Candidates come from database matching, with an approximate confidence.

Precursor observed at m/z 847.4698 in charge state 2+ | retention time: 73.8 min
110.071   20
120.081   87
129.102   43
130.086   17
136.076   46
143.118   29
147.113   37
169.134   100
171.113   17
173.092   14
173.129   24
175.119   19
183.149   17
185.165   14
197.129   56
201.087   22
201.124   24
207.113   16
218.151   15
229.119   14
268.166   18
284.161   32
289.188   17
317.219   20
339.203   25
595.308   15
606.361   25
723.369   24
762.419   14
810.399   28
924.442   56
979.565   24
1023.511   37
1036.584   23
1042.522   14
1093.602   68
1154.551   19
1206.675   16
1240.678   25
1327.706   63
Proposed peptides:
  GIPVSFGGPYLGFIAAK | 99%
Modifications: none
Precursor error: +0.7 ppm
Matched intensity: 65%
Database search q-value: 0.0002
Observed mass: 1692.925 Da
Cleavage: one end was not made by the enzyme
Ions assigned: {"169.13": "int(PV-CO)", "120.08": "imm F", "1093.60": "y11", "1327.71": "y13", "197.13": "int(PV)", "136.08": "imm Y", "129.10": "y1-H2O", "147.11": "y1", "284.16": "int(PVS)", "143.12": "a2", "1240.68": "y12", "606.36": "y6", "979.57": "y9", "201.12": "y2-NH3", "1036.58": "y10", "268.17": "b3", "130.09": "y1-NH3", "171.11": "b2", "289.19": "y3", "218.15": "y2", "762.42": "y15++"}

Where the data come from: Protease: trypsin. Mass spectrometer Orbitrap Exploris 480, fragmentation HCD.